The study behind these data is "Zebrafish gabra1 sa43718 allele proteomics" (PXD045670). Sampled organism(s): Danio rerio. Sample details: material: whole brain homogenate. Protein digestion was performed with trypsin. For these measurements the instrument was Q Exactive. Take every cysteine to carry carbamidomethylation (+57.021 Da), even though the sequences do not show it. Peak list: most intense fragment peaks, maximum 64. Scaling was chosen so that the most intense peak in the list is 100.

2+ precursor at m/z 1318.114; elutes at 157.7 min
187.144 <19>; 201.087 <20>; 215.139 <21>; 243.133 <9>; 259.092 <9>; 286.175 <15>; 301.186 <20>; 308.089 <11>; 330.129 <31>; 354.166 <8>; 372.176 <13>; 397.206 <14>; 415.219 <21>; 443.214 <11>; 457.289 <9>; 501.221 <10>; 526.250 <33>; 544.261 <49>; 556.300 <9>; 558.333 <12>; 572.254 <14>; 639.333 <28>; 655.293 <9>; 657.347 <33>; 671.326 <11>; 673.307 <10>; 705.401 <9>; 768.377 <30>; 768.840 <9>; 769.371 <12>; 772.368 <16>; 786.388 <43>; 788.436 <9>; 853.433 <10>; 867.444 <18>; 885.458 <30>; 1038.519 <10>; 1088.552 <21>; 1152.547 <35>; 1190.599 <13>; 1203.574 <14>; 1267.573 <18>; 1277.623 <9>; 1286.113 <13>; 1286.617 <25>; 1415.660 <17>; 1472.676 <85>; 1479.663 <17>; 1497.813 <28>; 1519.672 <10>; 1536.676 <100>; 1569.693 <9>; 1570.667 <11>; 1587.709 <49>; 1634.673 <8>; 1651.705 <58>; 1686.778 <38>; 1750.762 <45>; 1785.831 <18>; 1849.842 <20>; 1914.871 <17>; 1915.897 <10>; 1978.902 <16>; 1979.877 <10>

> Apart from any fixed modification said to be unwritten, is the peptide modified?
Yes, the peptide carries oxidation on M18.

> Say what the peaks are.
187.144: a2 | 201.087: internal AE | 215.139: b2 | 243.133: internal EI | 259.092: internal EE | 286.175: b3 | 301.186: y3 | 330.129: internal AEE | 354.166: internal EEI-H2O | 372.176: internal EEI | 397.206: b4-H2O | 415.219: b4 | 443.214: internal LAEE | 457.289: y4 | 501.221: internal EEIE | 526.250: b5-H2O | 544.261: b5 | 558.333: y5 | 639.333: b6-H2O | 657.347: b6 | 705.401: y6 | 768.377: b7-H2O | 768.840: y14++ | 786.388: b7 | 788.436: y7-CH4SO | 867.444: b8-H2O | 885.458: b8 | 1088.552: y10-CH4SO | 1152.547: y10 | 1203.574: y11-CH4SO | 1267.573: y11 | 1286.113: p-CH4SO++ | 1286.617: p-CH4SO++ iso1 | 1415.660: y13-CH4SO | 1472.676: y14-CH4SO | 1479.663: y13 | 1536.676: y14 | 1587.709: y15-CH4SO | 1634.673: y15-NH3 | 1651.705: y15 | 1686.778: y16-CH4SO | 1750.762: y16 | 1785.831: y17-CH4SO | 1849.842: y17 | 1978.902: y18

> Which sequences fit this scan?
TLAEEIEVVDGPDDNGEM(+15.99)FTRPGK [secure, 99%]